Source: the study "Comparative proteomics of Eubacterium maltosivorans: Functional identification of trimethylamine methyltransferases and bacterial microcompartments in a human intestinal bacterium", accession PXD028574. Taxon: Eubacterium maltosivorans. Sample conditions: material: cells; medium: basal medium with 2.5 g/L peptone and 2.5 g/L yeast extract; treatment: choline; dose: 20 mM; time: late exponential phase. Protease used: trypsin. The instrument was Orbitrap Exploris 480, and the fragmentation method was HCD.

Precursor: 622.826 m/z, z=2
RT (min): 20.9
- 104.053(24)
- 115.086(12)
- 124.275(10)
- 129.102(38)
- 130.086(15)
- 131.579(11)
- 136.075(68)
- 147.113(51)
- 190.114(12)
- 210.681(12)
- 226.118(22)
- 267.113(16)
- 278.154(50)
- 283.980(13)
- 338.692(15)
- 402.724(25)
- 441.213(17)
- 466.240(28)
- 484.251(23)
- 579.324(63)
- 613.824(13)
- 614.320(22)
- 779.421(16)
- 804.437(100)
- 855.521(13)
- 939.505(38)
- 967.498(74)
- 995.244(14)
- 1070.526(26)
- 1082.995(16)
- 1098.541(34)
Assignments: 147.113 = y1, 278.154 = y2, 441.213 = y3, 466.240 = b4, 579.324 = b5, 338.692 = b6^2, 804.437 = b7, 402.724 = b7^2, 967.498 = b8, 484.251 = b8^2, 1098.541 = b9, 129.102 = y1-18, 130.086 = y1-17, 1070.526 = y9-18, 939.505 = a8, 613.824 = p-18^2, 614.320 = p-17^2, 226.118 = PQ internal, 104.053 = immonium M, 136.075 = immonium Y
Matches: {"RPPDLPQYMK": "99%"}
Chemical formula: C56H89N15O15S; Explained intensity: 84%; Bond coverage: 6 of 9; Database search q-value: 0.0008; Protein: Type 1 glutamine amidotransferase (CPZ25_011030, A0A4P9C8I1); Protein positions: 154-163; Protein's organism: Eubacterium maltosivorans; Precursor neutral mass: 1243.637 Da; Order not fixed by the main ion series: R1-D4